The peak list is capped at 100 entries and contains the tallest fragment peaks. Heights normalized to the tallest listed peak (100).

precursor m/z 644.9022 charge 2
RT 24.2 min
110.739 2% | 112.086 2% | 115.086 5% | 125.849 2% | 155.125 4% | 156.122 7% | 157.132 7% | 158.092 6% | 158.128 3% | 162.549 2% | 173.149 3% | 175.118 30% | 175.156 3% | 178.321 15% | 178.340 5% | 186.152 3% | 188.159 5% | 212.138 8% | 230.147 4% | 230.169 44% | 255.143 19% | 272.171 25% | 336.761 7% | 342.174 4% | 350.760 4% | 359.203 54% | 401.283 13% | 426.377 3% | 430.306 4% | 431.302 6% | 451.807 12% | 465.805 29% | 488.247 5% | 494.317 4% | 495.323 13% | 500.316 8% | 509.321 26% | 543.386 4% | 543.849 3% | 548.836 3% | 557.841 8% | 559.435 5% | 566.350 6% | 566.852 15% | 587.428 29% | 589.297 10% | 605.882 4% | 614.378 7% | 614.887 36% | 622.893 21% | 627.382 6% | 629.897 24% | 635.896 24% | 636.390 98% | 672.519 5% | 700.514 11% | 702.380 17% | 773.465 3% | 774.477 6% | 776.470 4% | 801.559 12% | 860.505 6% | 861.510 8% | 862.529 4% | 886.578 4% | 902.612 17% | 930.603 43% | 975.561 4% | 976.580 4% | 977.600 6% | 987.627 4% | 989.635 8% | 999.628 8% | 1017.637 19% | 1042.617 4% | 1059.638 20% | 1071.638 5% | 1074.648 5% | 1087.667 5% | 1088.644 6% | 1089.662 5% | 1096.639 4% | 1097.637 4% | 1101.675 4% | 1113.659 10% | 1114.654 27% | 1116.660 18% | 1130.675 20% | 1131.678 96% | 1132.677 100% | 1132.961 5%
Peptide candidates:
1. (tmt)-K(tmt)ITESPR | 99%
Mods: a TMT 6/10/11-plex tag on the N-terminus and a TMT 6/10/11-plex tag on K1
Elemental formula: C51[13C]8H103N13[15N]2O16
Theoretical neutral mass: 1287.7916 Da
Error: -1.4 ppm
Bonds covered: 6 of 6
Measured neutral mass: 1287.790 Da
Stretches of unproven order: none
What each peak is:
112.09,imm R-NH3
158.09,y1-NH3
175.12,y1
230.17,whole tag
255.14,y2-NH3
272.17,y2
342.17,y3-NH3
359.20,y3
465.81,b4 2+
488.25,y4
500.32,b5-H2O 2+
509.32,b5 2+
548.84,b6-H2O 2+
557.84,b6 2+
559.44,a1
587.43,b1
589.30,y5
635.90,precursor-H2O 2+
636.39,precursor-NH3 2+
672.52,a2
700.51,b2
702.38,y6
801.56,b3
902.61,a4
930.60,b4
989.64,a5
999.63,b5-H2O
1017.64,b5

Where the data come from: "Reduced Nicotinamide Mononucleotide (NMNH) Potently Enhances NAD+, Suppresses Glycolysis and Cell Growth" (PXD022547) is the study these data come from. Biological source: Homo sapiens. Recorded for this sample: material: cultured cells. Digestion was done with trypsin. The instrument was Orbitrap Fusion Lumos, and the fragmentation method was HCD.